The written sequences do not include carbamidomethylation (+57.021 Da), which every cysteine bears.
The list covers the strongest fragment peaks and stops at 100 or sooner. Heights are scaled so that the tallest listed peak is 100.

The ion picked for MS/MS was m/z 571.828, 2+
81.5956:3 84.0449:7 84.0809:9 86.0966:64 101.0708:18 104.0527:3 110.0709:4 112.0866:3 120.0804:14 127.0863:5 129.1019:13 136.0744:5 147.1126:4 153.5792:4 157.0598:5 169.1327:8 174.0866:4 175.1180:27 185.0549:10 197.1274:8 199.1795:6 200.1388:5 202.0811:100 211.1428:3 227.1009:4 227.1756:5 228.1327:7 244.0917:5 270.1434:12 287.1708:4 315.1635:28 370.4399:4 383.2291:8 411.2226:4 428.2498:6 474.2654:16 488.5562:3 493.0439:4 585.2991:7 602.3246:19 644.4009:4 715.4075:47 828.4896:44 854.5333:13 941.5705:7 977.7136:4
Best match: SNILLQGLER
Assignment confidence: 0.99
Chemical formula: C49H87N15O16
Calculated monoisotopic mass: 1141.6455 Da
Matched intensity: 75%
Cleavages seen: 6 of 9
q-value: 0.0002
Taxon: Nitrospira moscoviensis
Measured neutral mass: 1141.641 Da
Order not shown by the fragments: S1-N2, G7-E9
Identified fragments:
m/z 84.04: immonium E-H2O
m/z 86.10: immonium L/I
m/z 101.07: immonium Q
m/z 112.09: immonium R-NH3
m/z 174.09: a2
m/z 175.12: y1
m/z 185.05: b2-NH3
m/z 199.18: int IL-CO
m/z 200.14: int NI-CO
m/z 202.08: b2
m/z 227.18: int IL
m/z 228.13: int NI
m/z 287.17: a3
m/z 315.16: b3
m/z 411.22: b4-NH3
m/z 428.25: b4
m/z 474.27: y4
m/z 585.30: y5-NH3
m/z 602.32: y5
m/z 715.41: y6
m/z 828.49: y7
m/z 941.57: y8

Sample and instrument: The sample originates from Nitrospira moscoviensis. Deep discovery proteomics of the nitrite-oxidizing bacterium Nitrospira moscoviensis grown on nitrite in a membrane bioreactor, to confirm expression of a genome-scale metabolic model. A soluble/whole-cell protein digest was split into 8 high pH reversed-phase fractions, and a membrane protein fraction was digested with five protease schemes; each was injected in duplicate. Experimental condition: run type: fraction series; strain: M-1; genome: NZ_CP011801.1; material: cells; medium: NOB mineral salts medium with nitrite; setting: membrane bioreactor, steady state; extract: soluble protein fraction, high pH reversed-phase fractionated; fraction: high pH fraction 5. Cleaved with trypsin. Acquisition was done on Q Exactive.